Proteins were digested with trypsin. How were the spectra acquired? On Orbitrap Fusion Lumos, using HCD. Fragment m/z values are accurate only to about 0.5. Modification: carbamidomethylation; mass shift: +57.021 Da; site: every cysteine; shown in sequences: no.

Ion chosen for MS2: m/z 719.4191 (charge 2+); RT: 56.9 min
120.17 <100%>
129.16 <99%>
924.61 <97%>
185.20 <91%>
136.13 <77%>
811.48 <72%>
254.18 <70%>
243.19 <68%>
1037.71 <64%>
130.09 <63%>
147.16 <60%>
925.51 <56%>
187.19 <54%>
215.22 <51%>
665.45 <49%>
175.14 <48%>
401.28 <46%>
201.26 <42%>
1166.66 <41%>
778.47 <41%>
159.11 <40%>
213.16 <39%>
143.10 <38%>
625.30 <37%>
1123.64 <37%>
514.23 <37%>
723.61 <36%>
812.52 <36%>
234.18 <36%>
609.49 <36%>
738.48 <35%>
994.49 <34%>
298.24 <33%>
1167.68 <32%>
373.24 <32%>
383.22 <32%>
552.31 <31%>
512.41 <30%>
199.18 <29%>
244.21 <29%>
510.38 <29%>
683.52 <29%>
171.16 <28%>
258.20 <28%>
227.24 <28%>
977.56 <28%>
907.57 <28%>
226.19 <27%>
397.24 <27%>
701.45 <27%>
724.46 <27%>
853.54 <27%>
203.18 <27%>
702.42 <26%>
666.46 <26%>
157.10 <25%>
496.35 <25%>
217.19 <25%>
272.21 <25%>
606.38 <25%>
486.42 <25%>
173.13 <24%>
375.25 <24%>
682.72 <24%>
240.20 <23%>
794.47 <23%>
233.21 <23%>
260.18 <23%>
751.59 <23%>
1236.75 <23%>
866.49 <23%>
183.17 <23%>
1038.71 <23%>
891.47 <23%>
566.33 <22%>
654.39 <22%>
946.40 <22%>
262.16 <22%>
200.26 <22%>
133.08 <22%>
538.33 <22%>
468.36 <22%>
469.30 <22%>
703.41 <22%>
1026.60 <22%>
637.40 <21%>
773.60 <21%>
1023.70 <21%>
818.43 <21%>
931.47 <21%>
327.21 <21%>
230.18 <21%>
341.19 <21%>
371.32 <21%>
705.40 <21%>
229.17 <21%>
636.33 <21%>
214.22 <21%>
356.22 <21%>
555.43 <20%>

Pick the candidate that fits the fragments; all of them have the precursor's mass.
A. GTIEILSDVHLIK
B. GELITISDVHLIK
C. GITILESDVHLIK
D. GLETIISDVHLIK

The answer is A.

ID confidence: confident, 99%
Annotated peaks:
129.16,y1-H2O
147.16,y1
159.11,b2
254.18,b3-H2O
260.18,y2
272.21,b3
373.24,y3
383.22,b4-H2O
401.28,b4
486.42,a5
496.35,b5-H2O
510.38,y4
514.23,b5
609.49,y5
724.46,y6
794.47,y7-NH3
811.48,y7
812.52,y7 isotope
907.57,y8-NH3
924.61,y8
925.51,y8 isotope
1037.71,y9
1038.71,y9 isotope
1166.66,y10
1167.68,y10 isotope